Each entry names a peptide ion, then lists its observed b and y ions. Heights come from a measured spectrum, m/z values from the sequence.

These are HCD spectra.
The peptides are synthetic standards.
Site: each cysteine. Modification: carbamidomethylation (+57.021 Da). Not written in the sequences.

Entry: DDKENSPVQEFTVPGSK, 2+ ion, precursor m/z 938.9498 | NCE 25
147.1128 1 y1
234.1448 2 y2
291.1663 2 y3
359.1561 2 b3
388.2191 100 y4
487.2875 6 y5
488.1987 5 b4
588.3351 4 y6
602.2416 5 b5
689.2737 11 b6
735.4036 5 y7
823.9229 8 y15^2+
864.4462 4 y8
881.4363 9 y16^2+
885.3948 3 b8
992.5048 4 y9
1013.4534 2 b9
1091.5731 1 y10
1142.4960 2 b10
1188.6259 13 y11
1275.6580 4 y12
1289.5645 1 b11
1389.7009 3 y13
1489.6805 15 b13
1518.7434 1 y14

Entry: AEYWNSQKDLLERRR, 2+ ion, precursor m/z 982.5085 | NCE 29
175.1190 100 y1
331.2201 7 y2
364.1503 3 b3
487.3212 20 y3
650.8759 6 y10^2+
800.9370 3 y12^2+
842.5319 39 y6
882.4686 43 y13^2+
895.4526 28 b14^2+
957.5588 4 y7
1122.4851 47 b9
1477.6958 6 b12
1633.7969 4 b13
1789.8979 22 b14

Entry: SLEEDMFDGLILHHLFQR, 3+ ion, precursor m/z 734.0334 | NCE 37
175.1190 36 y1
201.1234 100 b2
330.1660 11 b3
419.2275 20 y6^2+
450.2459 18 y3
563.3300 27 y4
617.3644 30 y10^2+
674.8779 12 y11^2+
700.3889 75 y5
748.4120 22 y12^2+
837.4478 76 y6
950.5319 56 y7
1063.6160 31 y8
1233.7214 26 y10